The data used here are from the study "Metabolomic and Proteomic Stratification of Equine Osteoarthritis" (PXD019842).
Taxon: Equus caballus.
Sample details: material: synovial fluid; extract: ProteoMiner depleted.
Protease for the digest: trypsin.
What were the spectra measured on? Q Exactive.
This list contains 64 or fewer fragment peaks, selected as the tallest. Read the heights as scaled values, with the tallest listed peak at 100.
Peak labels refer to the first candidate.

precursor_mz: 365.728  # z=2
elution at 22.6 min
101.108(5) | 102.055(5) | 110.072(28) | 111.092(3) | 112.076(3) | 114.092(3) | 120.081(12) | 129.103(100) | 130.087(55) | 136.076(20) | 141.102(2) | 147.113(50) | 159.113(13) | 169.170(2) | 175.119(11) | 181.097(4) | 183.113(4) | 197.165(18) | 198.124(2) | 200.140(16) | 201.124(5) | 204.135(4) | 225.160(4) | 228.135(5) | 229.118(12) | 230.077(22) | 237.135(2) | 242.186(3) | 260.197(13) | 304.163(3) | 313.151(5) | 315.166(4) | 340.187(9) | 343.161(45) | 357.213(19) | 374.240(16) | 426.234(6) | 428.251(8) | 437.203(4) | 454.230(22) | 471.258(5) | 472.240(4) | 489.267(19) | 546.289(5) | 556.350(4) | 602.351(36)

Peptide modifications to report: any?
The answer is yes: deamidation on N3.

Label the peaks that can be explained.
147.113 y1 +K, 204.135 y2 +G, 374.240 y4 +IG, 489.267 y5 +N(deam), 602.351 y6 +L, 242.186 b2 +KL, 357.213 b3 +N(deam), 129.103 y1-18, 130.087 y1-17, 472.240 y5-17, 225.160 b2-17, 340.187 b3-17, 101.108 a1, 228.135 int IGG, 343.161 int N(deam)IGG

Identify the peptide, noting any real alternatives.
KLN(deam)IGGK
Certainty: confident, 99%

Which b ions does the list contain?
b2 and b3.

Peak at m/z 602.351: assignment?
The ion y6 gives the peak at m/z 602.351; it corresponds to the last 6 residues (LNIGGK), charge 1+.